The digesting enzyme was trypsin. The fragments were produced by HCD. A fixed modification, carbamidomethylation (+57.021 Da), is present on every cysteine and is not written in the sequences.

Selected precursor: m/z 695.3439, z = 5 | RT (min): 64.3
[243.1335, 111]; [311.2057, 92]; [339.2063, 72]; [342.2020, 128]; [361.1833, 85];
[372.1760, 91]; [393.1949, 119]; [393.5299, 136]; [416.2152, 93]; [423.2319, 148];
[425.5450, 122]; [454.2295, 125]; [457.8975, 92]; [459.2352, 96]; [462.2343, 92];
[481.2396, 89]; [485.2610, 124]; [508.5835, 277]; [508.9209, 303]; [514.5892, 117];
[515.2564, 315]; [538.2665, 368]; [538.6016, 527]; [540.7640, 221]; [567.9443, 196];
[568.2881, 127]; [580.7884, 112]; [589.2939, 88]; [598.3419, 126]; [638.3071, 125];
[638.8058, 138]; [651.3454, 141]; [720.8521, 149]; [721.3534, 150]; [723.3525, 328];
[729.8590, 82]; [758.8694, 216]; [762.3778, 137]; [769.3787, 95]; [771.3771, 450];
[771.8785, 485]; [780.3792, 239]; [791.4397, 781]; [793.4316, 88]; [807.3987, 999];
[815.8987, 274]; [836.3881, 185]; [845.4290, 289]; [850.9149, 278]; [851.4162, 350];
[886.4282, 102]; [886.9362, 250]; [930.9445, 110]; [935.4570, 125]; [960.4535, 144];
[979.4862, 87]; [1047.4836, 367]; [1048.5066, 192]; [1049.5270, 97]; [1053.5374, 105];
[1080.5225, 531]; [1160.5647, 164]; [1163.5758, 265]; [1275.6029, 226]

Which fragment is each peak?
807.40 (y15++), 1080.52 (b9), 538.60 (y15+++), 771.88 (b14-NH3++), 771.38 (y6-NH3), 538.27 (y4), 1047.48 (y9), 851.42 (b16++), 723.35 (y13++), 515.26 (b4), 845.43 (y7), 850.91 (y16++), 815.90 (b15++), 886.94 (b17++), 780.38 (b14++), 1275.60 (y11), 540.76 (b9++), 758.87 (y14++), 567.94 (b16+++), 1160.56 (y10), 721.35 (b13-NH3++), 720.85 (b13-H2O++), 423.23 (y3), 960.45 (y8), 651.35 (y5), 638.81 (y11++ isotope), 762.38 (b7-H2O), 393.53 (b10+++ isotope), 342.20 (internal-LDL), 568.29 (b5-H2O), 454.23 (internal-PPSTA), 638.31 (y11++), 425.55 (b11+++), 393.19 (b10+++), 580.79 (y10++), 886.43 (y17++), 459.24 (b8++), 457.90 (b12+++), 589.29 (b10++), 729.86 (b13++)

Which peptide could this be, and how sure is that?
* RKDDAPPHYPPPSTAAASPAGLDLSN[+0.9840]GHLDTFR: 0.99

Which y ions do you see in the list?
y3, y4, y5, y7, y8, y9, y10, y11, y13, y14, y15, y16 and y17.